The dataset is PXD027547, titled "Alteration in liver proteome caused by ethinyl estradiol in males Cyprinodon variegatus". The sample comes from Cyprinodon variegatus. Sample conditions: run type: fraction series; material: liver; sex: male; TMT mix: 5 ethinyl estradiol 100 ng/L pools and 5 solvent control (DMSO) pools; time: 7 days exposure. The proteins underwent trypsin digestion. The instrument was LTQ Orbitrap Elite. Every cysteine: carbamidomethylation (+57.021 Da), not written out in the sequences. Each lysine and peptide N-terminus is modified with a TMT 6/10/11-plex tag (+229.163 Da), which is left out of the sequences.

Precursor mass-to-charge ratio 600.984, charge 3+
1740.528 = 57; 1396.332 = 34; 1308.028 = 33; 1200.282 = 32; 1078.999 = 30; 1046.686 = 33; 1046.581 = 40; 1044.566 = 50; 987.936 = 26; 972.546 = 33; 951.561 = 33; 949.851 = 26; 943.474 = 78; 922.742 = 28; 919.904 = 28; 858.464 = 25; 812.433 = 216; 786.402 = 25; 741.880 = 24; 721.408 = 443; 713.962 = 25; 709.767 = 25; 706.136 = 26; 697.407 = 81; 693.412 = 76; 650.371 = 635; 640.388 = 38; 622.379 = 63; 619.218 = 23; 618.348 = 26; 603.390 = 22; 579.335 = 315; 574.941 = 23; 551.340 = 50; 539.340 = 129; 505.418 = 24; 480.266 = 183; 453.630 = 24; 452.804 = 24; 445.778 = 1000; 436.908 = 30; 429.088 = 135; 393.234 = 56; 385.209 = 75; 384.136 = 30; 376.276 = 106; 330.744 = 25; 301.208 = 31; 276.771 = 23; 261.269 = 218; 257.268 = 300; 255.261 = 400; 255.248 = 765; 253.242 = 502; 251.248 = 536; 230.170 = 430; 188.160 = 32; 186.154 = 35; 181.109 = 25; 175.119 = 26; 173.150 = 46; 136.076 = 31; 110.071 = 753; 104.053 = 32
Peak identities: 376.276 is y1 | 539.340 is y2 | 640.388 is y3 | 697.407 is y4 | 812.433 is y5 | 943.474 is y6 | 393.234 is b1 | 480.266 is b2 | 579.335 is b3 | 650.371 is b4 | 721.408 is b5 | 858.464 is b6 | 622.379 is y3-H2O | 551.340 is a3 | 693.412 is a5 | 384.136 is HMD internal | 104.053 is Imm-M | 110.071 is Imm-H | 136.076 is Imm-Y | 230.170 is tag ion
Interpretation: YSVAAHMDGTYK
Chance of being right: 99%
Modified residues: only the fixed ones
Chemical formula: C75[13C]8H127N17[15N]2O23S
Monoisotopic mass: 1799.9282 Da
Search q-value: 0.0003
Residues the ladder does not order: none